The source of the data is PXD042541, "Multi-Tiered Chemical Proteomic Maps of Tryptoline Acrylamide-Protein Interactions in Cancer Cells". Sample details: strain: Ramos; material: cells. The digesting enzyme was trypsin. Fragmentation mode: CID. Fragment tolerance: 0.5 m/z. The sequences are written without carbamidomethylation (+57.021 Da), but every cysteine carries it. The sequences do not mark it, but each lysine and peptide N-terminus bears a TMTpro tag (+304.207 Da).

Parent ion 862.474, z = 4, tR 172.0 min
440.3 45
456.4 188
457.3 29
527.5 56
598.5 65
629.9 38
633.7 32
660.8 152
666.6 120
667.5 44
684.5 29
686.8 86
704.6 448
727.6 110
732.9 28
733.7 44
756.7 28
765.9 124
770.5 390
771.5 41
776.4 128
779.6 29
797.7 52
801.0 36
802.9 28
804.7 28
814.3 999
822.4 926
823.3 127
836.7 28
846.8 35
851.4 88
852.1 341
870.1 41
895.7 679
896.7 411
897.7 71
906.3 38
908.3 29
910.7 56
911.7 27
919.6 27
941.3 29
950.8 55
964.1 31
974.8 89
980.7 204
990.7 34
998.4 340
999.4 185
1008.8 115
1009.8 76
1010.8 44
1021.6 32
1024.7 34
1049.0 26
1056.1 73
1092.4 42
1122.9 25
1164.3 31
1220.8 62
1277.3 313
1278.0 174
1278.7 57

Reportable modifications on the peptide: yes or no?
The answer is no.

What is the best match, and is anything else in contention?
DSSLEADHVISAIPASVLSELLPAEAAPLAR (prob. 99%)

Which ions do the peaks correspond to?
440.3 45 unassigned
456.4 188 y(4)
457.3 29 y(4) iso1
527.5 56 y(5)
598.5 65 y(6)
629.9 38 unassigned
633.7 32 unassigned
660.8 152 unassigned
666.6 120 unassigned
667.5 44 unassigned
684.5 29 unassigned
686.8 86 b(10)++
704.6 448 unassigned
727.6 110 y(7)
732.9 28 unassigned
733.7 44 unassigned
756.7 28 unassigned
765.9 124 unassigned
770.5 390 unassigned
771.5 41 unassigned
776.4 128 unassigned
779.6 29 unassigned
797.7 52 unassigned
801.0 36 unassigned
802.9 28 unassigned
804.7 28 unassigned
814.3 999 unassigned
822.4 926 b(13)++
823.3 127 unassigned
836.7 28 b(5)
846.8 35 unassigned
851.4 88 unassigned
852.1 341 unassigned
870.1 41 unassigned
895.7 679 y(9)
896.7 411 y(9) iso1
897.7 71 unassigned
906.3 38 b(15)++
908.3 29 unassigned
910.7 56 unassigned
911.7 27 unassigned
919.6 27 unassigned
941.3 29 unassigned
950.8 55 unassigned
964.1 31 unassigned
974.8 89 unassigned
980.7 204 unassigned
990.7 34 unassigned
998.4 340 unassigned
999.4 185 unassigned
1008.8 115 y(10)
1009.8 76 y(10) iso1
1010.8 44 unassigned
1021.6 32 unassigned
1024.7 34 unassigned
1049.0 26 unassigned
1056.1 73 unassigned
1092.4 42 unassigned
1122.9 25 unassigned
1164.3 31 unassigned
1220.8 62 unassigned
1277.3 313 unassigned
1278.0 174 unassigned
1278.7 57 unassigned

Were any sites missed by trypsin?
None.